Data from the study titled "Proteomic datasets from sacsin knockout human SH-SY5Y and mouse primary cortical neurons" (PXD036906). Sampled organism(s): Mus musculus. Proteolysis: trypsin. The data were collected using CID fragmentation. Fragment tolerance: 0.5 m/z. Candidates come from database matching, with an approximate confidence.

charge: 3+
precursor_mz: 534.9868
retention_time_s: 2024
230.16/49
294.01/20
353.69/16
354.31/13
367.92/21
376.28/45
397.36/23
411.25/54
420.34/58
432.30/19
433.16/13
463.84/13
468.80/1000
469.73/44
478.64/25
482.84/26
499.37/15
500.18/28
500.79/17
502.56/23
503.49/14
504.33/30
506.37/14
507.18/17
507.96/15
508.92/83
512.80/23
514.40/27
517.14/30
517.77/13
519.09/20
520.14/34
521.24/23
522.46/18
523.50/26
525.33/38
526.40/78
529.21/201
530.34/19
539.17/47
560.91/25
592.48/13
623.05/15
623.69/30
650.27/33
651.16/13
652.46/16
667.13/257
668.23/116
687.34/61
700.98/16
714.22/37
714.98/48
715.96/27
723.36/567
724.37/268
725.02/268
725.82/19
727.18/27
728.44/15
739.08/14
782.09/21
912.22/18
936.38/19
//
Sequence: [+229.1629]-K[+229.1629]FSN[+0.9840]QYK[+229.1629]
Match confidence: 98%
Modified residues: a TMT 6/10/11-plex tag on the N-terminus, a TMT 6/10/11-plex tag on K1, deamidation on N4 and a TMT 6/10/11-plex tag on K7 | Molecular formula: C66[13C]12H122N13[15N]3O19 | Calculated monoisotopic mass: 1601.9386 Da | Bonds covered: 5 of 6 | Protein match: Ras-related protein Rab-7a (Rab7a, P51150) | Species: Mus musculus | Measured neutral mass: 1601.939 Da
Fragment matches:
mz,ion
376.28,y1
539.17,y2
667.13,y3
508.92,y6++
411.25,b3++
468.80,b4++
650.27,y3-NH3
529.21,parent-H2O+++
651.16,y3-NH3 isotope
668.23,y3 isotope